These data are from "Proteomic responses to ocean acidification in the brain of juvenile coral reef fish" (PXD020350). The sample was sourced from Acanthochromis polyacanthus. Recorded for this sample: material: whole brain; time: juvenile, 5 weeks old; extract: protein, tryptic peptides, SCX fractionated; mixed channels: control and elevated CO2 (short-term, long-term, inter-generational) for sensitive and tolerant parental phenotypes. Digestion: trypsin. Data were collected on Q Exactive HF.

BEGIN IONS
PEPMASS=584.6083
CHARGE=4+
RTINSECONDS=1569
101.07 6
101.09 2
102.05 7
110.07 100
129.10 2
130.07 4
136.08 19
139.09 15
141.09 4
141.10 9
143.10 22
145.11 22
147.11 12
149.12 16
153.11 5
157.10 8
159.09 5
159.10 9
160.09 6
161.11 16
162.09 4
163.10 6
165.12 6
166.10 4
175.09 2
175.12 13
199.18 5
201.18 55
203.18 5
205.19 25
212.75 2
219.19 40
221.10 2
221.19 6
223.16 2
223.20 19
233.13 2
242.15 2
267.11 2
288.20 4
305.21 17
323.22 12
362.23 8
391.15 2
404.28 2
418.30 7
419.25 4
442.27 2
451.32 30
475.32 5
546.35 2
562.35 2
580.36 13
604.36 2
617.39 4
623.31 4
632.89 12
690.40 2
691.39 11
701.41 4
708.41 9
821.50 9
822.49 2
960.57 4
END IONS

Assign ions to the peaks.
101.07 is immonium Q, 102.05 is immonium E, 110.07 is immonium H, 305.21 is tag ion, 362.23 is b1, 451.32 is y1, 475.32 is b2, 562.35 is y2-H2O, 580.36 is y2, 632.89 is b6++, 690.40 is y3-H2O, 691.39 is y3-NH3, 701.41 is b7++, 708.41 is y3, 821.50 is y4

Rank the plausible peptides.
1) [+304.2054]-GLK[+304.2054]EVEHLIQEK[+304.2054] (confident, 99%)

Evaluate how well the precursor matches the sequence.
Referenced to the computed m/z of 584.6083, the error is +0.1 ppm.

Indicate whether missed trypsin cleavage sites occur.
Uncut after K3; total 1.

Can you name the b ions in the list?
b1, b2, b6 and b7.